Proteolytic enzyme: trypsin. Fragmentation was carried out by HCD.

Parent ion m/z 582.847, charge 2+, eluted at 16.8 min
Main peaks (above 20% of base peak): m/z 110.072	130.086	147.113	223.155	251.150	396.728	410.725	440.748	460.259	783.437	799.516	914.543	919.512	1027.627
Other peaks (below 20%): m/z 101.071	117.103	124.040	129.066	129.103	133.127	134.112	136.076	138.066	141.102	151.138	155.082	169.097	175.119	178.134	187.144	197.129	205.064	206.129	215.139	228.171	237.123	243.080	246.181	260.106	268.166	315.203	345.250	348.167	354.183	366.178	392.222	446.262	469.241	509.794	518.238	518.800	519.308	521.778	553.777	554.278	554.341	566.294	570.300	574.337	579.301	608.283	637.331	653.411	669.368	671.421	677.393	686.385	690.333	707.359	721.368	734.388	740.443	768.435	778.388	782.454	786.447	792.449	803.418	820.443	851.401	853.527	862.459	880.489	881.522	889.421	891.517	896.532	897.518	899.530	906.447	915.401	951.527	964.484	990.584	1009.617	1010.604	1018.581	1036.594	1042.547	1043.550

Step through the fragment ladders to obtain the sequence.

With a charge of 2+, the precursor at m/z 582.847 amounts to 1163.679 Da as a neutral molecule.

y ladder, starting at 19.018 for water plus a proton, read from the C-terminus:
y1 147.113: +128.095 = K
y2 246.181: +99.068 = V
y3 345.250: +99.069 = V
y? 799.516: +454.266 = an unresolved gap
y? 914.543: +115.027 = D
y? 1027.627: +113.084 = L/I
From the last y ion to the intact peptide (MH+): 137.06 = H

Take a proton (1.007) as the start and read the b series from the N-terminus:
b2 251.150: +250.143 = a gap (could be H + L/I, in either order)
b3 366.178: +115.028 = D
b5 579.301: +213.123 = a gap (could be G + R, or N + V, in either order)
b6 707.359: +128.058 = Q
b7 820.443: +113.084 = L/I
b8 919.512: +99.069 = V
b9 1018.581: +99.069 = V
(MH+ - H2O) less the final b ion: 128.10 = K

These singly charged ions give only part of the sequence: HLD{213.123}QLVVK. Read L as L or I.

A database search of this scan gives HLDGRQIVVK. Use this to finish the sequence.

Gap 213.123 -> GR (213.123)
Calculated mass 1163.677 Da; observed 1163.679 Da.

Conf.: 99%
Ions assigned: imm(Q) (101.07), imm(H) (110.07), y1-H2O (129.10), y1-NH3 (130.09), y1 (147.11), a2 (223.16), y2-H2O (228.17), y2 (246.18), b2 (251.15), y3 (345.25), b3-H2O (348.17), b6 2+ (354.18), b3 (366.18), b7 2+ (410.73), b8 2+ (460.26), b9 2+ (509.79), p-NH3 2+ (574.34), b5 (579.30), b6-NH3 (690.33), b6 (707.36), a7 (792.45), y7 (799.52), b7-NH3 (803.42), b7 (820.44), a8 (891.52), y8-H2O (896.53), y8-NH3 (897.52), y8 (914.54), b8 (919.51), a9 (990.58), y9-H2O (1009.62), y9-NH3 (1010.60), b9 (1018.58), y9 (1027.63)
Likely also present: ITAPPGTAAAPAK (2+, m/z 583.33): b2 (215.14), y3 (315.20), y8 (686.39), y9 (783.44), y10 (880.49), y11 (951.53)